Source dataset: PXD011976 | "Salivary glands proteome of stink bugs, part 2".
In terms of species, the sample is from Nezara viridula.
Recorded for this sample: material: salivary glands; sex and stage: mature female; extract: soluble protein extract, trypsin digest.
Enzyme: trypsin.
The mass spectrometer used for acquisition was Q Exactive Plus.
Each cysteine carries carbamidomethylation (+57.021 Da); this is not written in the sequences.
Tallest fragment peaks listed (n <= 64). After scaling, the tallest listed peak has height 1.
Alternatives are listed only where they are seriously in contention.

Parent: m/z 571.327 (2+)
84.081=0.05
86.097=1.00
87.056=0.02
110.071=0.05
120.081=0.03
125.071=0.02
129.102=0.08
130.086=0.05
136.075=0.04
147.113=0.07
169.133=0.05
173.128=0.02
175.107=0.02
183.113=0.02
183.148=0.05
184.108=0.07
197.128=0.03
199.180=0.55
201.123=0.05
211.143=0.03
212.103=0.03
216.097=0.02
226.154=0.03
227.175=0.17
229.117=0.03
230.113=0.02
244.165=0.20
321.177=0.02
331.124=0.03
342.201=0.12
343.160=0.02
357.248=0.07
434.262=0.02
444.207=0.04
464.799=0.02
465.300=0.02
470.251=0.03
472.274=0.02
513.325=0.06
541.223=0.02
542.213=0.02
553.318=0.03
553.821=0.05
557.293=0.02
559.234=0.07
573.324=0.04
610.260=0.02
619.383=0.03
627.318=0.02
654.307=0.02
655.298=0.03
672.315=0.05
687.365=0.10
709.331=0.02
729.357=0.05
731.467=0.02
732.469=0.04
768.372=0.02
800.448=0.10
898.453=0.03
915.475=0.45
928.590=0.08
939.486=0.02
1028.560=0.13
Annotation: 147.113 = y1, 244.165 = y2, 357.248 = y3, 472.274 = y4, 573.324 = y5, 687.365 = y6, 800.448 = y7, 915.475 = y8, 1028.560 = y9, 227.175 = b2, 342.201 = b3, 129.102 = y1-H2O, 130.086 = y1-NH3, 226.154 = y2-H2O, 898.453 = y8-NH3, 768.372 = b7-NH3, 199.180 = a2, 183.148 = internal LP-CO, 201.123 = internal LD-CO, 211.143 = internal LP, 216.097 = internal NT, 229.117 = internal LD, 331.124 = internal NTD, 343.160 = internal DLN, 444.207 = internal DLNT, 84.081 = imm(K-NH3), 86.097 = imm(L/I), 87.056 = imm(N)
Leading candidate: ILDLNTDLPK [very high]
Molecular formula: C51H88N12O17; Monoisotopic mass: 1140.6390 Da; Explained intensity: 75%; Source protein: Uncharacterized protein (NEZAVI_LOCUS12840, A0A9P0HLX6); Protein's organism: Nezara viridula; Peptide ends: one end was not made by the enzyme; Order taken from the database: none